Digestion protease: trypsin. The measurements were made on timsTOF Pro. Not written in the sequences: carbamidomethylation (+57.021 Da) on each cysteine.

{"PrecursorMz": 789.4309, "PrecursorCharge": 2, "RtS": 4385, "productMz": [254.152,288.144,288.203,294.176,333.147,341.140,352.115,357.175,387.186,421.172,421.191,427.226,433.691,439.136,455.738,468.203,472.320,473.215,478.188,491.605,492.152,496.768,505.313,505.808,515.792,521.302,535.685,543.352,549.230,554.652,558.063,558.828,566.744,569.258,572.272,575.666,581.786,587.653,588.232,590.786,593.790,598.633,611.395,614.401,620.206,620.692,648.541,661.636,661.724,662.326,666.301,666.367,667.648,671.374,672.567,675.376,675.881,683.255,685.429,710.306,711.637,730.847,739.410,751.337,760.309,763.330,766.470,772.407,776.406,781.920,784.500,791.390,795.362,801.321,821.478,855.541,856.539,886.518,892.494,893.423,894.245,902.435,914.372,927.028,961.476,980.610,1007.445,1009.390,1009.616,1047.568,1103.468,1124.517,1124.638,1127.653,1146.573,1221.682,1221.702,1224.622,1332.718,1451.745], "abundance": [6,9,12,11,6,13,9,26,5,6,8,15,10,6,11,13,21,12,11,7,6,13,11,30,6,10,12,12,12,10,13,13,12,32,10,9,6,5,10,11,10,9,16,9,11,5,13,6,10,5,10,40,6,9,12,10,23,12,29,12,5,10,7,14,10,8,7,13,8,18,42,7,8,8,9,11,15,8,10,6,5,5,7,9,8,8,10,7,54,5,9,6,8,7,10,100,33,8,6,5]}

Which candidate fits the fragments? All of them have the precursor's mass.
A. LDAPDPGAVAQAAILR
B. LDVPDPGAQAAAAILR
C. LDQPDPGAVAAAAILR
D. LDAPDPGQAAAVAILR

C

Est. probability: 0.99
What each peak is:
- 288.203: y_2
- 357.175: b_3
- 472.320: y_4
- 505.313: y_11++
- 543.352: y_5
- 569.258: b_5
- 614.401: y_6
- 666.301: b_6
- 666.367: y_14-H2O++
- 675.376: y_14++
- 685.429: y_7
- 784.500: y_8
- 855.541: y_9
- 893.423: b_9
- 1009.616: y_11
- 1124.638: y_12
- 1221.702: y_13
- 1332.718: y_14-NH3